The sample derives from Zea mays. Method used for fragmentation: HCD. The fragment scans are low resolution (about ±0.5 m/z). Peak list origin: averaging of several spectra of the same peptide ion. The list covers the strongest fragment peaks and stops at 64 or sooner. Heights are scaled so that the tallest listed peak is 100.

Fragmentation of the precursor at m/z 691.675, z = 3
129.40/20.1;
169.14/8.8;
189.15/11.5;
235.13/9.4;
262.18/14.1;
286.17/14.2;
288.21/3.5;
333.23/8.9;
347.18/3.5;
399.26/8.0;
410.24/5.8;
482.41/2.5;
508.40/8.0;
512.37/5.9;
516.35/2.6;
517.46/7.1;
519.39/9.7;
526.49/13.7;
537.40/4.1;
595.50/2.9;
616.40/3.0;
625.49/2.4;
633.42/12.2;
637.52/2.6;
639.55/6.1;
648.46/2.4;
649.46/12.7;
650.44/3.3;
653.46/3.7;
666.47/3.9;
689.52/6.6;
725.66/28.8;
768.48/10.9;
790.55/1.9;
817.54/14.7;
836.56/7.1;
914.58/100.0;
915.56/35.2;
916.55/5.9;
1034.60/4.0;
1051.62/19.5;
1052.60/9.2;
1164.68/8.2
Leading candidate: TDFM(ox)LGDILHPAINWADK (confident, 99%)
Intensity explained: 68%
Stretches of unproven order: T1-L5, G6-D7, A12-I13, D17-K18
Marked peaks: 189.15 [a2], 262.18 [y2], 333.23 [y3], 517.46 [y9-18(2+)], 519.39 [y4], 526.49 [y9(2+)], 616.40 [y5-17], 633.42 [y5], 639.55 [y11(2+)], 653.46 [a6], 725.66 [y13(2+)], 768.48 [a7], 817.54 [y7], 914.58 [y8], 915.56 [y8 M+1], 1034.60 [y9-17], 1051.62 [y9], 1052.60 [y9 M+1], 1164.68 [y10]